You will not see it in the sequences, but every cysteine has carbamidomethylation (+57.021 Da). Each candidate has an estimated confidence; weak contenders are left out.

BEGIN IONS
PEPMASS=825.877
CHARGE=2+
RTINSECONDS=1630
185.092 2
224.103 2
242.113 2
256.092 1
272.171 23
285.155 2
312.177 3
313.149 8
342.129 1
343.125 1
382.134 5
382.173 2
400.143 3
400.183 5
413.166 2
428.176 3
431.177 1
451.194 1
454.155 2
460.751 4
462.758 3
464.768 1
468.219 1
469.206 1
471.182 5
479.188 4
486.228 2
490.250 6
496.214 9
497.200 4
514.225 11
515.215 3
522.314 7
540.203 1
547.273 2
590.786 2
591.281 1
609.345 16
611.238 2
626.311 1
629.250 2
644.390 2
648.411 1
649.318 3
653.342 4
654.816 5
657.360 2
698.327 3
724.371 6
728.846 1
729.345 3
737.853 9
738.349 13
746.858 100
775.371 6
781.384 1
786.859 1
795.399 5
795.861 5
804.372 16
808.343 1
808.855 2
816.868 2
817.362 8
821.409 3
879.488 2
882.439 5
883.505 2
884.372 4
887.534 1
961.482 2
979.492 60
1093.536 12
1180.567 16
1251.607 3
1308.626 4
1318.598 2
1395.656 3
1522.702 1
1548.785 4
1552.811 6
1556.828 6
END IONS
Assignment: [Carbamyl]-DPSGASNPSADSPLHR
Assignment confidence: high, 99%
Other contenders: nothing close
PTMs: carbamylation on the N-terminus; Elemental formula: C66H103N23O27; Matched intensity: 68%; Cleavages seen: 12 of 15; Precursor neutral mass: 1649.739 Da
Labelled peaks: 185.092 -> PS internal; 224.103 -> PSG-H2O internal; 242.113 -> PSG internal; 256.092 -> b(2); 312.177 -> y(2); 313.149 -> PSGA internal; 343.125 -> b(3); 382.134 -> b(4)-H2O; 400.143 -> b(4); 400.183 -> PSGAS internal; 471.182 -> b(5); 490.250 -> y(9)(2+); 514.225 -> PSGASN internal; 522.314 -> y(4); 540.203 -> b(6)-H2O; 547.273 -> y(10)(2+); 590.786 -> y(11)(2+); 609.345 -> y(5); 626.311 -> y(12)(2+); 654.816 -> y(13)(2+); 698.327 -> y(14)(2+); 724.371 -> y(6); 737.853 -> y(15)-H2O(2+); 738.349 -> y(15)-NH3(2+); 746.858 -> y(15)(2+); 816.868 -> parent-H2O(2+); 817.362 -> parent-NH3(2+); 882.439 -> y(8); 961.482 -> y(9)-H2O; 979.492 -> y(9); 1093.536 -> y(10); 1180.567 -> y(11); 1251.607 -> y(12); 1308.626 -> y(13); 1395.656 -> y(14)

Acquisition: The biological source of the sample is Homo sapiens. Sample details: strain: BT-474; material: cultured breast cancer cells; extract: full proteome, hydrophilic strong anion exchange fractionation; fraction: 7. Peptides were generated by digestion with trypsin. The fragmentation method was HCD.